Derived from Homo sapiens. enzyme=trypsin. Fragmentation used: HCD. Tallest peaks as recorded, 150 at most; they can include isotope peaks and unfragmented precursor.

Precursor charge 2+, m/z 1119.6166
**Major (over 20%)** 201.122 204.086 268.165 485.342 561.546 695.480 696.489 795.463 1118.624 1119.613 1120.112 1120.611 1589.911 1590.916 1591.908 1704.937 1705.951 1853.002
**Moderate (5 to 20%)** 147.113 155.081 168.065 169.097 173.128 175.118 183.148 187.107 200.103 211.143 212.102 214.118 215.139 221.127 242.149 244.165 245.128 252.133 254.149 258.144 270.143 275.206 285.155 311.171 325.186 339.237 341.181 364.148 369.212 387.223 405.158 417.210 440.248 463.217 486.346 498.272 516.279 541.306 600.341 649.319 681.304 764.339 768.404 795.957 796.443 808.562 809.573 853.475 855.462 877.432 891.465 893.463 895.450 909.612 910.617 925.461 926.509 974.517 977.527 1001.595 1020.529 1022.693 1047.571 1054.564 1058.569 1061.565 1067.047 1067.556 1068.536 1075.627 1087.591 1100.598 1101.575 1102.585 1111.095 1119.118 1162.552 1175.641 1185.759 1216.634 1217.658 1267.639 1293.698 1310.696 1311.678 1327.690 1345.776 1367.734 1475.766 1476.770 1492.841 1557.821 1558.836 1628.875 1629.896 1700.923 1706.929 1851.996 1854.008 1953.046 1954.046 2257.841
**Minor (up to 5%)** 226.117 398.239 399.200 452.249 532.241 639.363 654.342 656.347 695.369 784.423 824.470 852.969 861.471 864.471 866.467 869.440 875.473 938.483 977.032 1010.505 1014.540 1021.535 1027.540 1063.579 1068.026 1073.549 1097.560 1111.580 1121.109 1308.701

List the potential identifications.
VSVTFDPFC[+57.0215]YLTLPLPLKK
Estimated probability: 99%

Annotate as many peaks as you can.
y1 = 147.113 | b2-H2O = 169.097 | int VT-CO = 173.128 | int LP-CO = 183.148 | b2 = 187.107 | int VT = 201.122 | int LP = 211.143 | int LT = 215.139 | int PF = 245.128 | b3-H2O = 268.165 | y2 = 275.206 | int PLK = 339.237 | int TFD = 364.148 | b4-H2O = 369.212 | b4 = 387.223 | int PFC[+57.0215] = 405.158 | int VTFD = 463.217 | y4 = 485.342 | y4 13C = 486.346 | b5-H2O = 516.279 | b6 = 649.319 | int PFC[+57.0215]YL = 681.304 | y6 = 695.480 | y6 13C = 696.489 | y13²⁺ = 795.463 | y7 = 808.562 | y14²⁺ = 852.969 | y14²⁺ 13C = 853.475 | y8 = 909.612 | y8 13C = 910.617 | y15²⁺ = 926.509 | y16²⁺ = 977.032 | y9 = 1022.693 | y18-NH3²⁺ = 1061.565 | prec-NH3²⁺ = 1111.095 | prec²⁺ = 1119.613 | prec²⁺ 13C = 1120.112 | prec²⁺ 13C2 = 1120.611 | prec²⁺ 13C3 = 1121.109 | y10 = 1185.759 | y11 = 1345.776 | y12 = 1492.841 | y13 = 1589.911 | y13 13C = 1590.916 | y13 13C2 = 1591.908 | y14 = 1704.937 | y14 13C = 1705.951 | y15 = 1851.996 | y15 13C = 1853.002 | y15 13C2 = 1854.008 | y16 = 1953.046 | y16 13C = 1954.046

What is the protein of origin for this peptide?
Ubiquitin carboxyl-terminal hydrolase 4 (USP4, Q13107), residues 467 to 485.

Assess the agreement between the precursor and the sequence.
Calculation gives m/z 1119.6158, hence an error of +0.7 ppm.